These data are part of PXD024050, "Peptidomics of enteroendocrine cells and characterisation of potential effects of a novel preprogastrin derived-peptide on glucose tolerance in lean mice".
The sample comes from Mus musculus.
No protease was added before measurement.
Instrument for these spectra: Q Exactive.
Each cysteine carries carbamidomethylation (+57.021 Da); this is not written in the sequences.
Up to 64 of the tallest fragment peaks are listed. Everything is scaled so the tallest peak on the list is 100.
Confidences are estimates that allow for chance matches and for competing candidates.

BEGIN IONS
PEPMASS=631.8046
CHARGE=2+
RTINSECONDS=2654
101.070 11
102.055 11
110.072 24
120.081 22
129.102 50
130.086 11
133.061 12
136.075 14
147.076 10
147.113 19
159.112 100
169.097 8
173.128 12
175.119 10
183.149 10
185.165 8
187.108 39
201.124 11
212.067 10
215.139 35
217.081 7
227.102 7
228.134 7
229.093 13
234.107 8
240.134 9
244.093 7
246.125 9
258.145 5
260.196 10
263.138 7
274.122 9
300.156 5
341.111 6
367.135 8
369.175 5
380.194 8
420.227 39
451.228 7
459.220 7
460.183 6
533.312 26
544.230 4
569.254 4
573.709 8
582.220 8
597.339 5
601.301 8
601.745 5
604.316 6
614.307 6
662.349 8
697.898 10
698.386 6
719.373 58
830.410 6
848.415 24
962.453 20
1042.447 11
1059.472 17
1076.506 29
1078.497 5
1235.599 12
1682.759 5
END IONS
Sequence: SVNNEGEICIK 99%
Mods: only the fixed ones
Molecular formula: C51H87N15O20S
Calculated monoisotopic mass: 1261.5973 Da
Error: -2.1 ppm
Matched intensity: 58%
Backbone bonds with an ion: 9 of 10
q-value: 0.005
Protein's organism: Mus musculus
Residues whose order the peaks leave open: S1-V2
Peak assignments:
159.112	a2
719.373	y6
129.102	y1-H2O
187.108	b2
420.227	y3
1076.506	y9
533.312	y4
848.415	y7
962.453	y8
147.113	y1
1059.472	y9-NH3
229.093	int NN
102.055	imm(E)
130.086	y1-NH3
260.196	y2
246.125	int IC-CO
274.122	int IC
169.097	b2-H2O
662.349	y5
244.093	int NE
460.183	int GEIC
830.410	y7-H2O
300.156	int GEI
544.230	b5